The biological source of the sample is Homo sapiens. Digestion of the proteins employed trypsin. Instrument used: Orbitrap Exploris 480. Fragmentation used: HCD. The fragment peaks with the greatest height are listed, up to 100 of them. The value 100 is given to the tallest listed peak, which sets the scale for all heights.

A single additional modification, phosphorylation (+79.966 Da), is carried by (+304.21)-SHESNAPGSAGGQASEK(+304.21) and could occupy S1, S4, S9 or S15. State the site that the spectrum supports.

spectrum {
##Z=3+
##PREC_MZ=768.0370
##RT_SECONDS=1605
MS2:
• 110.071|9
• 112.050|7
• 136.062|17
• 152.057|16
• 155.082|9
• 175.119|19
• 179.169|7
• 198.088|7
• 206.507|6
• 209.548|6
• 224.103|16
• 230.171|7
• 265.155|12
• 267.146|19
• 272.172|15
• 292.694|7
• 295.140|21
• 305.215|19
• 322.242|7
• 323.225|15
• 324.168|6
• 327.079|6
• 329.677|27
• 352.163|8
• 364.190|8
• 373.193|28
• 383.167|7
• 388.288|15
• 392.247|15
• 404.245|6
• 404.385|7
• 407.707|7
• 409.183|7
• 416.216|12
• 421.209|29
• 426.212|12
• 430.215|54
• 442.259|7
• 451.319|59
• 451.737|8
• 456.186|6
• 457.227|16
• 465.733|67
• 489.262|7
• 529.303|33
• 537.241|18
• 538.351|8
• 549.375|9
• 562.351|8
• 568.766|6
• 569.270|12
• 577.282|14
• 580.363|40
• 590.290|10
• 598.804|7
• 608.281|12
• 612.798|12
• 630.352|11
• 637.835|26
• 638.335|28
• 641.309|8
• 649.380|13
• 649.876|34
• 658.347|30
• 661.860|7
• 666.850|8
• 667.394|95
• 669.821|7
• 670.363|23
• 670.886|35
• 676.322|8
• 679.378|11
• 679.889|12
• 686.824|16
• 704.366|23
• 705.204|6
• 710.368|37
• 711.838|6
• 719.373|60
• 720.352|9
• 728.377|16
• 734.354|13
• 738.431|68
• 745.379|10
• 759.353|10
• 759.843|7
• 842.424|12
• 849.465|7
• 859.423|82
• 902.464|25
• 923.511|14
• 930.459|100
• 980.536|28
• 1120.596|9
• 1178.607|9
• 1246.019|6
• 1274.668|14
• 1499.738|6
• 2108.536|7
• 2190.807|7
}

Supporting ion data: b6^2+ at 465.733, b5 at 859.423 and b6 at 930.459. Fit: S9, not S4. A modification at S9 accounts for y3 at 667.394, y4 at 738.431 and y7 at 980.536, whereas one at S15 does not. Ion evidence (b6^2+ at 465.733, b5 at 859.423 and b6 at 930.459) fits S9, not S1. The modification is on S9: (+304.21)-SHESNAPGS(+79.97)AGGQASEK(+304.21).

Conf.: very strong
Matched peaks: 110.071: H immonium; 155.082: int. PG; 265.155: b2^2+; 305.215: whole tag; 329.677: b3^2+; 364.190: b4-H2O^2+; 373.193: b4^2+; 392.247: b1; 421.209: b5-H2O^2+; 430.215: b5^2+; 451.319: y1; 465.733: b6^2+; 529.303: b2; 562.351: y2-H2O; 577.282: b9-H3PO4^2+; 580.363: y2; 612.798: b10-H3PO4^2+; 630.352: a3; 637.835: y11-H3PO4^2+; 638.335: y11-H3PO4^2+ 13C; 641.309: b11-H3PO4^2+; 649.380: y3-H2O; 658.347: b3; 667.394: y3; 669.821: b12-H3PO4^2+; 686.824: y11^2+; 738.431: y4; 745.379: b4; 849.465: y5-NH3; 859.423: b5; 902.464: a6; 923.511: y6; 930.459: b6; 980.536: y7; 1120.596: y9-H3PO4; 1274.668: y11-H3PO4